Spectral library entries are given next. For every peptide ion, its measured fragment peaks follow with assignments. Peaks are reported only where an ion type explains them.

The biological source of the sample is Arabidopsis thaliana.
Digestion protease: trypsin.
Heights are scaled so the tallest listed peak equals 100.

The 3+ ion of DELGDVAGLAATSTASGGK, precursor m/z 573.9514
(147.113 15) <y1>
(187.107 16) <y2-NH3>
(217.082 69) <a2>
(245.075 91) <b2>
(261.154 35) <y3>
(272.125 19) <int. GDV>
(286.139 27) <int. LGD>
(348.187 44) <y4>
(419.225 36) <y5>
(520.270 50) <y6>
(607.304 64) <y7>
(708.352 72) <y8>
(757.337 45) <b8>
(779.389 100) <y9>
(850.425 93) <y10>
Reliability: very high

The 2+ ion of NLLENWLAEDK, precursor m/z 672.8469
(147.113 4) <y1>
(159.091 6) <imm(W)>
(200.139 95) <a2>
(211.108 2) <b2-NH3>
(215.139 4) <int. LE-CO>
(228.135 37) <b2>
(243.134 6) <int. LE>
(244.093 3) <int. EN>
(262.139 14) <y2>
(273.134 2) <int. NW-CO>
(301.130 3) <int. NW>
(323.207 5) <b3-H2O>
(324.191 3) <b3-NH3>
(341.219 25) <b3>
(357.175 6) <int. LEN>
(373.172 8) <y3-H2O>
(391.181 9) <y3>
(412.162 3) <int. ENW-H2O>
(414.212 4) <int. NWL>
(430.171 5) <int. ENW>
(462.219 33) <y4>
(470.263 2) <b4>
(543.260 6) <int. LENW>
(575.304 23) <y5>
(743.367 1) <y6-H2O>
(753.355 1) <b6-NH3>
(761.383 21) <y6>
(858.400 4) <y7-NH3>
(875.425 38) <y7>
(986.456 13) <y8-H2O>
(1004.469 74) <y8>
(1100.529 3) <y9-NH3>
(1117.551 100) <y9>
Reliability: very high